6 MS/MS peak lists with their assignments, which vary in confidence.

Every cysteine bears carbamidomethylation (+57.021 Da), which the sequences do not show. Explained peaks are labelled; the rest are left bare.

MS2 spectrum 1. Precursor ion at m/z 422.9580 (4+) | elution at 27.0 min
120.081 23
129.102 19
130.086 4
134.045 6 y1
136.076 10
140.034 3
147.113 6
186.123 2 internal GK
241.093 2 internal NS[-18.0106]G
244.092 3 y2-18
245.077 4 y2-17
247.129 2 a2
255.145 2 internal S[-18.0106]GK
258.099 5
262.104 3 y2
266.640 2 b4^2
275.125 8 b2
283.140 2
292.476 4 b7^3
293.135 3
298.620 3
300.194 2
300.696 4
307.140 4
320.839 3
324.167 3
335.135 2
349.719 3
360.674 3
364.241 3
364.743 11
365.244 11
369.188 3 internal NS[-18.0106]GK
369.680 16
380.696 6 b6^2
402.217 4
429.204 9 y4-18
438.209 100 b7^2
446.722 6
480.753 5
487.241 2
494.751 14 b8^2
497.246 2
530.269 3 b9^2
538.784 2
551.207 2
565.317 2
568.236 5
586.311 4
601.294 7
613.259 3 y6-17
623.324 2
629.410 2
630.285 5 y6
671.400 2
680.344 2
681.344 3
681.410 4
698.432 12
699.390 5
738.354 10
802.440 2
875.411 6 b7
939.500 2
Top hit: HHTRIDDIANS[-18.0106]GKQD, 0.80

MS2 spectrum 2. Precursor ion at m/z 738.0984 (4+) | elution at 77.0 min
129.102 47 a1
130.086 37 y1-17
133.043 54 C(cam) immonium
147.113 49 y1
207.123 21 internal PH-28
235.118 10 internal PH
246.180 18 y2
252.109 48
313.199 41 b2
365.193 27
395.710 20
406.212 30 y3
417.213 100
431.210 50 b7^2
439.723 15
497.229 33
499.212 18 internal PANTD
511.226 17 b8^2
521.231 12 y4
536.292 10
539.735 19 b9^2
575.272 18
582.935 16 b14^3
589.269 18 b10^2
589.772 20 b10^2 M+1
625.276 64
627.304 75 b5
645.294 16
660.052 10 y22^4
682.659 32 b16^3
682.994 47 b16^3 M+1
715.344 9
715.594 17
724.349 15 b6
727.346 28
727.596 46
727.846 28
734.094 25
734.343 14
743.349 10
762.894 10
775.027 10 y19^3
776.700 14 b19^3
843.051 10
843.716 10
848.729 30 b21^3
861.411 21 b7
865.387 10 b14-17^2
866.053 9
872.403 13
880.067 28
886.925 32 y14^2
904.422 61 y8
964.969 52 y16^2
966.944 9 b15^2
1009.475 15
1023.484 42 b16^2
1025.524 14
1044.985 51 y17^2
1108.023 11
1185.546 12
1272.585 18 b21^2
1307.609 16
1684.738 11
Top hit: [+43.0058]-LRPGCPHCGVYSYRWLPANTDCVK, 0.85
Mods: carbamylation on the N-terminus | Formula: C128H193N39O36S3

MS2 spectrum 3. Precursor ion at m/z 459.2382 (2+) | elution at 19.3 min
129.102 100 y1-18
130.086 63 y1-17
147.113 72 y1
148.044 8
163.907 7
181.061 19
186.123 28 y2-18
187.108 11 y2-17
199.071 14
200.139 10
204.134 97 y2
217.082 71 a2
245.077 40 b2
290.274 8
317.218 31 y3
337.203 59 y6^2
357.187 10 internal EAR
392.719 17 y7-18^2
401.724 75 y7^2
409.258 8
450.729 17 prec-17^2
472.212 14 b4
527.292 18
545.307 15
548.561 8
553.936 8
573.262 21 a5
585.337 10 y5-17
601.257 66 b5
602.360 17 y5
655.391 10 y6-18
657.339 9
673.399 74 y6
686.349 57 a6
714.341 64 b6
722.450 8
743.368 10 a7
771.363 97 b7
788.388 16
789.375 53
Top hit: DEARELGK, 0.99
Mods: none | Formula: C37H64N12O15

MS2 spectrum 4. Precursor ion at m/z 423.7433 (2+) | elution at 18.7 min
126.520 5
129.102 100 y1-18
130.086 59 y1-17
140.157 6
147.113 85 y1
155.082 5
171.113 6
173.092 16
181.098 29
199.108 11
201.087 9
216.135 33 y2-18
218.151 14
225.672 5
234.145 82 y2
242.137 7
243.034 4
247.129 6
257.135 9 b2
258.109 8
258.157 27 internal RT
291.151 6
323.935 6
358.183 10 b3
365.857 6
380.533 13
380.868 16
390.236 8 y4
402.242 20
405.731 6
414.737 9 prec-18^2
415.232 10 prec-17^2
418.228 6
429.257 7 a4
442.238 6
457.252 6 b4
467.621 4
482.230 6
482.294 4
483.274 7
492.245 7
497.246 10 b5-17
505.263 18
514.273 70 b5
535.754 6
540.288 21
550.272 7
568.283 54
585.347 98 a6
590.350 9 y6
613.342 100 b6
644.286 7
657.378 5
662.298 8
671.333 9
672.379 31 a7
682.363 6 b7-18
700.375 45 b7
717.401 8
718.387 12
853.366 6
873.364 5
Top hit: [+43.0058]-GRTVGVSK, 0.80

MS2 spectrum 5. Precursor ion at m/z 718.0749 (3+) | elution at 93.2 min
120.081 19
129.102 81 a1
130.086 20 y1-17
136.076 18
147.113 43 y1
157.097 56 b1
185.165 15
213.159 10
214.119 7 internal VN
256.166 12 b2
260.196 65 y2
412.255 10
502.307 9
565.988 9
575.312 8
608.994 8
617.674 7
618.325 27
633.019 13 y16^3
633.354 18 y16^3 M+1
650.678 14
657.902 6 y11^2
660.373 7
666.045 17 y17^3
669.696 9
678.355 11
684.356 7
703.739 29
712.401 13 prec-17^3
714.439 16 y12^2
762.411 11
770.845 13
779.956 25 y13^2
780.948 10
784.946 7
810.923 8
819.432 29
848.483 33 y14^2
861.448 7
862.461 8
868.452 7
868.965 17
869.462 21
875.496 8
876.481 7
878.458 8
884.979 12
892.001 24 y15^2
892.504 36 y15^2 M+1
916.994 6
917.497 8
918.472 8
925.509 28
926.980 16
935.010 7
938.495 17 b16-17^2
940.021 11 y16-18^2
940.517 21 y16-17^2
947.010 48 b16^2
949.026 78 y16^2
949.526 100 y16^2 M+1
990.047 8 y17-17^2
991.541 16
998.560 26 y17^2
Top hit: [+43.0058]-LVNSHMISRINLRISDIK, 0.85
Mods: carbamylation on the N-terminus | Formula: C92H162N30O27S

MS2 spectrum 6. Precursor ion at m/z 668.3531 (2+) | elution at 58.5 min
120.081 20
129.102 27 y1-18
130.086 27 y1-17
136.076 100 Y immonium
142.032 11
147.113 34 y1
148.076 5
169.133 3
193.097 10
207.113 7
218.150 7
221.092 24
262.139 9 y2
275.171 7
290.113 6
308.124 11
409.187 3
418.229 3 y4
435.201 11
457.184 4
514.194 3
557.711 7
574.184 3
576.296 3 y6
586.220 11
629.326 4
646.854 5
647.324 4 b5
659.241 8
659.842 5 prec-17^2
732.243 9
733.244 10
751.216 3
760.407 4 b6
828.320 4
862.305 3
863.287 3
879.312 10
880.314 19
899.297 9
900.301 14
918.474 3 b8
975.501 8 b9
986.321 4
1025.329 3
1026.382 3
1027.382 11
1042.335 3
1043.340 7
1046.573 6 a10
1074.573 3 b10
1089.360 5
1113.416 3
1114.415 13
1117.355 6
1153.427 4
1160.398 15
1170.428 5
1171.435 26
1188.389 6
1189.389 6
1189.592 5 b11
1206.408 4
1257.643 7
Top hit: [+43.0058]-RGNYILSAGVDK, 0.65

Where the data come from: Source organism: Trichoplusia ni. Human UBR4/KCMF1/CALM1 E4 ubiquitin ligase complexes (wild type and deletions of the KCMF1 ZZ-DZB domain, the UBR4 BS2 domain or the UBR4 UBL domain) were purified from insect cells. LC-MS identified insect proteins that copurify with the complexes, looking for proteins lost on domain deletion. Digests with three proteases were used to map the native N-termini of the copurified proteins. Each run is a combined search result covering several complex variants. Conditions of this sample: strain: High Five cells; material: purified recombinant human UBR4/KCMF1/CALM1 complex with copurified insect proteins; extract: HisTrap affinity and size-exclusion purification. The protease here was trypsin. These are HCD spectra acquired on Orbitrap Exploris 480.